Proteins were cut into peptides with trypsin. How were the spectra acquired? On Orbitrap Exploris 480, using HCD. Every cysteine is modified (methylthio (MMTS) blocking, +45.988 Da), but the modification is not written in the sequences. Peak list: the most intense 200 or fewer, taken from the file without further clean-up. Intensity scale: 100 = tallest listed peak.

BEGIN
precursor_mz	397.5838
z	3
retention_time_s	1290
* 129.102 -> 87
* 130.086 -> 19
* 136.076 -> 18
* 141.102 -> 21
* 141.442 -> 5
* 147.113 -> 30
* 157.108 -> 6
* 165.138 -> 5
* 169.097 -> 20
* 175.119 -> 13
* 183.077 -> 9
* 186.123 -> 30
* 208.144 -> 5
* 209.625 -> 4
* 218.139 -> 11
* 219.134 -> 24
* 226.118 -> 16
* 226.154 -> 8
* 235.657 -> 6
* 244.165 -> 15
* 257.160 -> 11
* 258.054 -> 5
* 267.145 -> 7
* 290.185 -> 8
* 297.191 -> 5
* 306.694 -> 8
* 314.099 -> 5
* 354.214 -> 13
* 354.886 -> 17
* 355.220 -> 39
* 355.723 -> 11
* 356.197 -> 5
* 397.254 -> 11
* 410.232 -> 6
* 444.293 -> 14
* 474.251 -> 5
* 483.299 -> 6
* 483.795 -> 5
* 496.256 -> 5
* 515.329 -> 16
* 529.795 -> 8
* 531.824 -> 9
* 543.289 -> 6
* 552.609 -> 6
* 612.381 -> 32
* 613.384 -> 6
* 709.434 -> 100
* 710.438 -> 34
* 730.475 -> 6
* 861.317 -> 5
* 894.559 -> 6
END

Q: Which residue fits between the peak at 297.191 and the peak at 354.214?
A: A difference of 57.023 is observed; it matches glycine (G), residue mass 57.021.

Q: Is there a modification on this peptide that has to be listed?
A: Modifications to report: none.

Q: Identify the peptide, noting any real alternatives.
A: KPAGKPPAGVLR (0.99)

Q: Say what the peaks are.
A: y(7) at 709.434, y(7)²⁺ at 355.220, y(7) iso1 at 710.438, y(6) at 612.381, GK internal at 186.123, b(4)-NH3²⁺ at 169.097, y(11)³⁺ at 354.886, PAG internal at 226.118, y(5) at 515.329, y(4) at 444.293, b(4) at 354.214, y(1) at 175.119, AGK internal at 257.160, y(7)²⁺ iso1 at 355.723, y(11)²⁺ at 531.824, b(2) at 226.154, b(6)²⁺ at 290.185, y(6)²⁺ at 306.694, y(6) iso1 at 613.384, y(1)-H2O at 157.108, y(9) at 894.559, y(10)²⁺ at 483.299, b(2)-H2O at 208.144, b(3) at 297.191